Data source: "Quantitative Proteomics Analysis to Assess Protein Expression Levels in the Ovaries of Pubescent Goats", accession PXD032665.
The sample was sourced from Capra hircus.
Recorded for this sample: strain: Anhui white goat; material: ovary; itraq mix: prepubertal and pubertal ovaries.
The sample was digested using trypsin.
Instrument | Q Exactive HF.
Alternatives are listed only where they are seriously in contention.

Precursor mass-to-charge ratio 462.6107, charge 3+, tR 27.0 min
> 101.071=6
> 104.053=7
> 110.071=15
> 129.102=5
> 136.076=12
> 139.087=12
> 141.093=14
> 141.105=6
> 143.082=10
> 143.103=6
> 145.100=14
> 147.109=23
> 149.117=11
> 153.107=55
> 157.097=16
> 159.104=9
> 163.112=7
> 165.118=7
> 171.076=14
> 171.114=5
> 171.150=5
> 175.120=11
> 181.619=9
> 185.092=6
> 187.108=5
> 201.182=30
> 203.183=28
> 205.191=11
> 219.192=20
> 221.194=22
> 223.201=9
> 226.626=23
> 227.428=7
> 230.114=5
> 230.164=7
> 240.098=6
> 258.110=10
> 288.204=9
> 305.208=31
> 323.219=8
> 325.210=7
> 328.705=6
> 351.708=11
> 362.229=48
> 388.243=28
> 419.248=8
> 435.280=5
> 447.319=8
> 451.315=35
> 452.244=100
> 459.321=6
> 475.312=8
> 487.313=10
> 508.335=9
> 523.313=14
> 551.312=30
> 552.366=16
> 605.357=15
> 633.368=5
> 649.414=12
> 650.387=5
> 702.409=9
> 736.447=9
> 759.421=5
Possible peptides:
* [+304.2054]-M[+15.9949]VVSPTK[+304.2054], probability 99%
Molecular formula: C47[13C]14H108N14[15N]2O17S
Theoretical neutral mass: 1384.8209 Da
Share of listed intensity explained: 30%
Bond coverage: 6 of 6
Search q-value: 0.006
Observed mass: 1384.810 Da
Order not fixed by the main ion series: none
What each peak is: b1 452.244, y1 451.315, whole tag 305.208, b2 551.312, y2 552.366, a2 523.313, y3 649.414, b2-64 487.313, y4 736.447, Imm-M 104.053, y3^2 325.210, b3 650.387